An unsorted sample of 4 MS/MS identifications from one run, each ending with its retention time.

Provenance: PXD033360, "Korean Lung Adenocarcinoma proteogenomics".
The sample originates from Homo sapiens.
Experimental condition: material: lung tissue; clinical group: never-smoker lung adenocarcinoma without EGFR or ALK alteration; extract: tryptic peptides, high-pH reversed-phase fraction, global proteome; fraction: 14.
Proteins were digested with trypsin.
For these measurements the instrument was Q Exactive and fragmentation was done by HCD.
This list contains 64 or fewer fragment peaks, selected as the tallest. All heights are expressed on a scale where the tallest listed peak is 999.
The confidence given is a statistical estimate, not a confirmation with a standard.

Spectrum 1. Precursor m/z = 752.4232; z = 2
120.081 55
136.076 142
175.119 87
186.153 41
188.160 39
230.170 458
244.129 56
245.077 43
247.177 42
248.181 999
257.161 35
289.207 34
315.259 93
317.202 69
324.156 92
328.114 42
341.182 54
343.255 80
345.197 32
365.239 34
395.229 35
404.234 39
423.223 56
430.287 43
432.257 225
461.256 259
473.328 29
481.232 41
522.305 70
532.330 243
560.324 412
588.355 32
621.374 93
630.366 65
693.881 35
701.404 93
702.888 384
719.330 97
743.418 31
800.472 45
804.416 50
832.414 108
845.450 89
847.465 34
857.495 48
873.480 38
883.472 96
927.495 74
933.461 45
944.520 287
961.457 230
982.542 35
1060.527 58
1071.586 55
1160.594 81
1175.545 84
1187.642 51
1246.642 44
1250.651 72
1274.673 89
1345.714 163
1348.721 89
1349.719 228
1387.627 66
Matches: {"(tmt)-SSGVPPEVFTRV": "99%"}
Peak labels: cleaved tag 230.170; b4 560.324; y8 944.520; b3 461.256; a4 532.330; b7 883.472; y5 621.374; internal PPE 324.156; y8-17 927.495; y4 522.305; b1 317.202; internal VPPE 423.223; internal SGV 244.129; immonium F 120.081; internal SGVP 341.182; y11 1187.642; b2 404.234; y2-17 257.161; b8 982.542; b11^2 693.881; y7 847.465; a1 289.207; prec-18^2 743.418
RT: 144.2 min

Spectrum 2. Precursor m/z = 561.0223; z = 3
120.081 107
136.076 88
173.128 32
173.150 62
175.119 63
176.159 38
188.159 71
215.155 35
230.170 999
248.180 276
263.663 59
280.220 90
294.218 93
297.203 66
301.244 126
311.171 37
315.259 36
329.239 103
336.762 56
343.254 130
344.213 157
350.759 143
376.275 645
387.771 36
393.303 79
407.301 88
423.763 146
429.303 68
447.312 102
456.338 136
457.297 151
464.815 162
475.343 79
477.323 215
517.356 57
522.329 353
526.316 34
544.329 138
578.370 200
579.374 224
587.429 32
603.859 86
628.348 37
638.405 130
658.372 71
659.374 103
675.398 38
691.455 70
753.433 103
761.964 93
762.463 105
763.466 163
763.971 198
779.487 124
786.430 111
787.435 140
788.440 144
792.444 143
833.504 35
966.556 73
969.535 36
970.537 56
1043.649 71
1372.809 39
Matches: {"(tmt)-K(tmt)LIN(deam)DYVK(tmt)": "99%"}
Peak labels: cleaved tag 230.170; y1 376.275; b5^2 522.329; b4^2 464.815; b2^2 350.759; y3 638.405; y4 753.433; b1^2 294.218; immonium Y 136.076; b3^2 407.301; b6^2 603.859; y2 475.343; b5 1043.649; b1 587.429
RT: 135.9 min

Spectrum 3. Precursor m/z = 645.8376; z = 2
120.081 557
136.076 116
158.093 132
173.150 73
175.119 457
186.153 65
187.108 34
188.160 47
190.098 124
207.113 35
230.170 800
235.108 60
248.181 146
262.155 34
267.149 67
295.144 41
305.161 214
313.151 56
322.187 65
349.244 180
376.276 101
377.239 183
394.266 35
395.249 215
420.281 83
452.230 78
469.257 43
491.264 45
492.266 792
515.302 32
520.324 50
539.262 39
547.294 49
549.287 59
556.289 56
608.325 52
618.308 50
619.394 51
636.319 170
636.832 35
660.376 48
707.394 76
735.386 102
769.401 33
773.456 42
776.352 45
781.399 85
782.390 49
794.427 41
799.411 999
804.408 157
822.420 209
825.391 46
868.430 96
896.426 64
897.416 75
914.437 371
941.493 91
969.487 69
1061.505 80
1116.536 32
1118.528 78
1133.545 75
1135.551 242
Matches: {"(tmt)-FN(deam)GSVSFFR": "99%"}
Peak labels: y7 799.411; cleaved tag 230.170; b2 492.266; immonium F 120.081; y1 175.119; y8 914.437; y2-17 305.161; b6 822.420; b1 377.239; a1 349.244; b4 636.319; b6-18 804.408; y1-17 158.093; b5 735.386; a7 941.493; y7-18 781.399; y3-17 452.230; a5 707.394; y8-17 897.416; b7 969.487; internal FF-28 267.149; y2 322.187; y8-18 896.426; internal SF 235.108; b3 549.287; y4 556.289; a4 608.325; b4-18 618.308; y7-17 782.390; y3 469.257; a6 794.427; internal FF 295.144; y4-17 539.262; internal SF-28 207.113; prec-18^2 636.832; internal SV 187.108
RT: 163.7 min

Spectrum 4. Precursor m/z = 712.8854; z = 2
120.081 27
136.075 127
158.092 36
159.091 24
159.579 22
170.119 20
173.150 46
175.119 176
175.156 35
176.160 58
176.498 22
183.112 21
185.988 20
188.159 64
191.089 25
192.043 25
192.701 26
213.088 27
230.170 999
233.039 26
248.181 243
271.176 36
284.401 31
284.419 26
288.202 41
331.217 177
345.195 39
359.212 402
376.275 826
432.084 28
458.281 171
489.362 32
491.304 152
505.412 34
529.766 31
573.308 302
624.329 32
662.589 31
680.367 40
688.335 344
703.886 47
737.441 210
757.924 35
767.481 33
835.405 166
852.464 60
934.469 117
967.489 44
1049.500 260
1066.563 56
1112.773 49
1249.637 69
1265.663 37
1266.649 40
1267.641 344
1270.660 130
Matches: {"(tmt)-EVDN(deam)FVDK(tmt)": "99%"}
Peak labels: cleaved tag 230.170; y1 376.275; b1 359.212; b4 688.335; b3 573.308; b7 1049.500; y4 737.441; a1 331.217; b2 458.281; b5 835.405; y2 491.304; b6 934.469; y5 852.464; y7 1066.563; prec-18^2 703.886; y6 967.489; immonium F 120.081
RT: 137.6 min